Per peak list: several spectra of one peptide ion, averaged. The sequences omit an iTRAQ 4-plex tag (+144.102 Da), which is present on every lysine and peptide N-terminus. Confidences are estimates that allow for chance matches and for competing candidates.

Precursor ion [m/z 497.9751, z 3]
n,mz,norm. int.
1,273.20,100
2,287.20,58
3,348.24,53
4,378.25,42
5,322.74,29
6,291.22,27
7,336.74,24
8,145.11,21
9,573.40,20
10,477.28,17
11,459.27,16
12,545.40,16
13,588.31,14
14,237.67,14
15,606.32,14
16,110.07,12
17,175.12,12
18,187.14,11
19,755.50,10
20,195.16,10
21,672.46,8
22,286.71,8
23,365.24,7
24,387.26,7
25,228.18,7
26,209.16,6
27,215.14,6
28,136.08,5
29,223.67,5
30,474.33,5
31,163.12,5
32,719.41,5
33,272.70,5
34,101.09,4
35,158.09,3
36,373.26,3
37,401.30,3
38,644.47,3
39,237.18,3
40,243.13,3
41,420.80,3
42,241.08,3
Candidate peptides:
* KGVVTLEEGK (0.99)
Modified residues: only the fixed ones | Molecular formula: C58[13C]9H118N15[15N]3O19 | Backbone bonds with an ion: 9 of 9 | Order not fixed by the main ion series: none
Identified fragments: 291.22 -> y(1) +K; 348.24 -> y(2) +G; 477.28 -> y(3) +E; 606.32 -> y(4) +E; 719.41 -> y(5) +L; 209.16 -> b(1)++ +K; 474.33 -> b(2) +G; 237.67 -> b(2)++; 573.40 -> b(3) +V; 287.20 -> b(3)++; 672.46 -> b(4) +V; 336.74 -> b(4)++; 387.26 -> b(5)++ +T; 273.20 -> y(1)-H2O; 459.27 -> y(3)-H2O; 588.31 -> y(4)-H2O; 755.50 -> b(5)-H2O; 378.25 -> b(5)-H2O++; 545.40 -> a(3); 644.47 -> a(4); 187.14 -> internal TL-CO; 215.14 -> internal TL; 243.13 -> internal LE; 145.11 -> intact tag

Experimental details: The biological source of the sample is Arabidopsis thaliana. MS/MS fragmentation: HCD.